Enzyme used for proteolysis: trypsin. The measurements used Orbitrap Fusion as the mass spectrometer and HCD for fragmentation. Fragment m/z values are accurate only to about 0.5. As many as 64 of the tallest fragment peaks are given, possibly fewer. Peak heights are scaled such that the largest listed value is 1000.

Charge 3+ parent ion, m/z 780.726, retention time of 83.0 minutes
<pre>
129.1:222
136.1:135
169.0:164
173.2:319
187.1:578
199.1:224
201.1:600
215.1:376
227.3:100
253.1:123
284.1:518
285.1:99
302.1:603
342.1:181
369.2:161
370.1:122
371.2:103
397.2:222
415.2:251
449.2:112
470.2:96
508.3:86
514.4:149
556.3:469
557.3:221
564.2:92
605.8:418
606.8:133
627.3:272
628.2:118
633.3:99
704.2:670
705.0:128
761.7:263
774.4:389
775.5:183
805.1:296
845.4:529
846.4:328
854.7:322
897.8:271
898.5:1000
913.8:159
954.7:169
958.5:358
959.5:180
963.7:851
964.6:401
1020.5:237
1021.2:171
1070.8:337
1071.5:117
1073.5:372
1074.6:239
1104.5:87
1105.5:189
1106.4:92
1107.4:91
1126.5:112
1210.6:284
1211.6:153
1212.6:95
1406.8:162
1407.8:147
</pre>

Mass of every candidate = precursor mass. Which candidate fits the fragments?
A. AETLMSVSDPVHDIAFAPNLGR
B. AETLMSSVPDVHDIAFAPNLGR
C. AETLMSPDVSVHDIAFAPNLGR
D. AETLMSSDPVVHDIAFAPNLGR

Choice A, AETLMSVSDPVHDIAFAPNLGR. Matched b and y ions: 22 for A, 19 for B, 18 for C and 19 for D.

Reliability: secure
Ions assigned: 173.2 y_3^2 or a_2; 201.1 b_2; 284.1 b_3-H2O; 302.1 b_3; 397.2 b_4-H2O; 415.2 b_4; 556.3 y_5; 557.3 y_5 iso1; 605.8 y_11^2; 627.3 y_6; 628.2 y_6 iso1; 633.3 b_6; 704.2 y_13^2; 761.7 y_14^2; 774.4 y_7; 775.5 y_7 iso1; 805.1 y_15^2; 845.4 y_8; 846.4 y_8 iso1; 854.7 y_16^2; 897.8 y_17^2; 958.5 y_9; 959.5 y_9 iso1; 963.7 y_18^2; 1020.5 y_19^2; 1070.8 y_20^2; 1073.5 y_10; 1074.6 y_10 iso1; 1210.6 y_11; 1211.6 y_11 iso1; 1406.8 y_13; 1407.8 y_13 iso1